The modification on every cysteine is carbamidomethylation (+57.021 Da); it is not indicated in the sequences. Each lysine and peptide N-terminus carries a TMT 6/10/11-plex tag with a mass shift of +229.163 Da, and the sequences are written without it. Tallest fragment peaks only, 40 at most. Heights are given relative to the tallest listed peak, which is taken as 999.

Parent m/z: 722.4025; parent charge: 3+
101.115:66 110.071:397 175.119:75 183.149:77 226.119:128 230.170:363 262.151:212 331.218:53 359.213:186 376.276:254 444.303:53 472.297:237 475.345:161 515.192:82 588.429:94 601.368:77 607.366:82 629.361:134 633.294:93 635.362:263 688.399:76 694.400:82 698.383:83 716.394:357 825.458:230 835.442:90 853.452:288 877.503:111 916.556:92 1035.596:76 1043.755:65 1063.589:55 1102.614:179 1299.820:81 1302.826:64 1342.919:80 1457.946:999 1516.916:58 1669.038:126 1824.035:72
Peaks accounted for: y1 (376.276); y2 (475.345); y3 (588.429); y5 (877.503); y7 (1102.614); b4 (629.361); b5 (716.394); b6 (853.452); b8 (1063.589); b5-H2O (698.383); b6-H2O (835.442); a4 (601.368); a5 (688.399); a6 (825.458); a8 (1035.596); internal-PQCE (515.192); H immonium (110.071); cleaved tag (230.170)
Interpretation: GVGWSHPLPQCEIVK (0.99)
Modified residues: only the fixed ones
Monoisotopic mass: 2164.1869 Da
Cleavages seen: 8 of 14
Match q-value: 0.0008
Protein: C4b-binding protein alpha chain (C4BPA, P04003)
Protein's organism: Homo sapiens
Neutral mass: 2164.186 Da
Order not shown by the fragments: G1-W4, P7-L8, P9-Q10, C11-E12

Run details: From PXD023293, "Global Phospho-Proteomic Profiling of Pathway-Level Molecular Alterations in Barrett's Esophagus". The sample was prepared from Homo sapiens. Conditions of this sample: material: esophageal biopsy; multiplexed: Barrett's esophagus, paired adjacent normal and non-Barrett's control biopsies. The protein sample was treated with trypsin for digestion. Data acquired on Q Exactive HF-X. Note that fragments of known charge are reported as if singly charged.